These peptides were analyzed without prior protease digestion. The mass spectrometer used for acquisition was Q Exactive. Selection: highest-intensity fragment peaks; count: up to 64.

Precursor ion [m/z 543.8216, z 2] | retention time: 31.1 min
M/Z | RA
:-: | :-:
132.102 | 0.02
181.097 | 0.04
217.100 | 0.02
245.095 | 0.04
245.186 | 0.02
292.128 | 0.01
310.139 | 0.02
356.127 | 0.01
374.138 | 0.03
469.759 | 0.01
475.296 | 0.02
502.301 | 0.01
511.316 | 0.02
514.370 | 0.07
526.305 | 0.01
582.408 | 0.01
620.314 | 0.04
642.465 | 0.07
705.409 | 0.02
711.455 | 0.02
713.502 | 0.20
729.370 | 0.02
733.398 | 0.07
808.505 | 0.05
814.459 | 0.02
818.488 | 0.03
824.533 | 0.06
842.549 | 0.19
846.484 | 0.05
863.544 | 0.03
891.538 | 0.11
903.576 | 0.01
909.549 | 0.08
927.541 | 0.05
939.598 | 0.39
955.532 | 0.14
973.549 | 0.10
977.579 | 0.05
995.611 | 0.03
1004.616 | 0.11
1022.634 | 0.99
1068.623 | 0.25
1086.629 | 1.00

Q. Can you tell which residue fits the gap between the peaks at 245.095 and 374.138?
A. A difference of 129.043 is observed; it matches glutamate (E), residue mass 129.043.

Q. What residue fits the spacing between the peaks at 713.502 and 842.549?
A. That is a gap of 129.047, so it matches glutamate (E) (residue mass 129.043).

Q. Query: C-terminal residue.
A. That is leucine or isoleucine (L/I).

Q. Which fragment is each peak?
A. 132.102 (y1) | 245.186 (y2) | 514.370 (y4) | 642.465 (y5) | 713.502 (y6) | 842.549 (y7) | 939.598 (y8) | 245.095 (b2) | 374.138 (b3) | 729.370 (b6) | 955.532 (b8) | 824.533 (y7-H2O) | 181.097 (b2-CH4SO) | 310.139 (b3-CH4SO) | 356.127 (b3-H2O) | 891.538 (b8-CH4SO) | 469.759 (b8-NH3²⁺) | 217.100 (a2) | 927.541 (a8) | 1086.629 (prec)

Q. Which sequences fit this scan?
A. M(+15.99)PEAKRLLI (almost certain)